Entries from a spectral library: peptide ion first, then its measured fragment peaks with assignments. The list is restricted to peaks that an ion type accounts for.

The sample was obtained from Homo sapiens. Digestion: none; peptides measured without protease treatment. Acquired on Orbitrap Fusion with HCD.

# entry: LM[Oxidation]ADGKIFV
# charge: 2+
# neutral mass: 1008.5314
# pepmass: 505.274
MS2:
(84.081,53) K-NH3 immonium, (86.096,100) L/I immonium, (118.086,14) y(1)+, (120.081,34) F immonium, (197.129,8) b(2)-CH4SO+
(261.127,20) b(2)+, (265.155,13) y(2)+, (372.188,5) internal ADGK, (414.235,4) internal DGKI, (416.733,4) y(8)-CH4SO++
(446.734,7) b(8)++, (448.732,6) y(8)++, (473.274,9) prec-CH4SO++, (563.356,5) y(5)+, (678.381,5) y(6)+
(745.391,8) b(7)+, (749.419,24) y(7)+, (892.458,5) b(8)+
Posterior probability: 99%